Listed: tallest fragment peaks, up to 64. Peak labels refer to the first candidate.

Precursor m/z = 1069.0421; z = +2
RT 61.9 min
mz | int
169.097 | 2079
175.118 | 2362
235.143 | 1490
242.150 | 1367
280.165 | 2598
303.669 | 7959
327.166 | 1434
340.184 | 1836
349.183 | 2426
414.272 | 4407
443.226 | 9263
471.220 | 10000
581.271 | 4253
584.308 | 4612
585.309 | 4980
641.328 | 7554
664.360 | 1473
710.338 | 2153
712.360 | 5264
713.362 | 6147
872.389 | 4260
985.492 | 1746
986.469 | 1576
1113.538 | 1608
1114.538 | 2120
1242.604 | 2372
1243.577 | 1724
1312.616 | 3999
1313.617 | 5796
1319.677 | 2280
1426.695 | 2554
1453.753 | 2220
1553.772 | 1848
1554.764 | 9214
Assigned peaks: b4 (471.22) | a4 (443.23) | b6 (641.33) | y12²⁺ (713.36) | y11 isotope (1313.62) | b7 (712.36) | b5 (584.31) | y7 (872.39) | y5 (581.27) | y11 (1312.62) | a3 (280.17) | y3 (349.18) | y1 (175.12) | y9 isotope (1114.54) | y14 (1553.77) | y8 (985.49) | y9 (1113.54) | internal QL (242.15)
Proposed peptide: [Gln->pyro-Glu]-QPVYLGALAQQLYQTMSSR - near certain, 99%
Modified residues: cyclisation to pyroglutamate on the N-terminus
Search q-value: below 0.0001
Order not fixed by the main ion series: Q1-Y4, A9-Q10, Y13-Q14, T15-M16

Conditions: Sample from Burkholderia sp. H5.7(2011). Recorded for this sample: strain: SRS-46; genome: SAMN08567954; material: cells; treatment: untreated (no uranium); dose: 0 µM uranium; time: 1 day; medium: 4 M medium with 0.04% yeast extract. Proteolytic enzyme: trypsin. Acquisition instrument: Q Exactive.